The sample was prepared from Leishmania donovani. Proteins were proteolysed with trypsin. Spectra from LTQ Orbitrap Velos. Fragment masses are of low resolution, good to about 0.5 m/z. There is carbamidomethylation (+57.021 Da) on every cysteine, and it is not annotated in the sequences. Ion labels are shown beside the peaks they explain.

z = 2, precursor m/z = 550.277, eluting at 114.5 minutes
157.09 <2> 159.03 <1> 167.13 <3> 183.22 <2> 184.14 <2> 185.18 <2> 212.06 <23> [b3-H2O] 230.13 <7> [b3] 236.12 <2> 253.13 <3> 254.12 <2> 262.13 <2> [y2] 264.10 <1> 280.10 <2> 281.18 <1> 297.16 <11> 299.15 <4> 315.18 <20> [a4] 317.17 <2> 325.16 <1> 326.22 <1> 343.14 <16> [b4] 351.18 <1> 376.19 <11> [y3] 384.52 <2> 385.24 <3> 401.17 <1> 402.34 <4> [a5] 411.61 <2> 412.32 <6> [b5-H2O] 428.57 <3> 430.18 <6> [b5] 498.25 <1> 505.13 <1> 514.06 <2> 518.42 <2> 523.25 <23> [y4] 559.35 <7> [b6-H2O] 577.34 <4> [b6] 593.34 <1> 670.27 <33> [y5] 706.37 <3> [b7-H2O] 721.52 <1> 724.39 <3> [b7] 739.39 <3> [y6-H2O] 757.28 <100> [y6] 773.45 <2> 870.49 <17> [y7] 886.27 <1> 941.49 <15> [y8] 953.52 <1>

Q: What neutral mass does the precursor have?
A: M = (m/z − 1.00728) × 2 = 1098.539 Da.

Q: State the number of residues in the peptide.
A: 10 amino acid residues.

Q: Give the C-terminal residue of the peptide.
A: Lysine [K].

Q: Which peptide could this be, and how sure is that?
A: {"GTAISFFNDK": "very strong, 99%"}

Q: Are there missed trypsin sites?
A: None present.

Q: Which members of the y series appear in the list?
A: y2, y3, y4, y5, y6, y7 and y8.

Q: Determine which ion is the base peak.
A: The peak at m/z 757.28 belongs to y6, i.e. the last 6 residues (SFFNDK), charge 1+.

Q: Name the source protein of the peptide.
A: Probable eukaryotic initiation factor 4A (LDBPK_320410, A0A3Q8IF94), residues 485 to 494 (other genes whose proteins hold it: 2).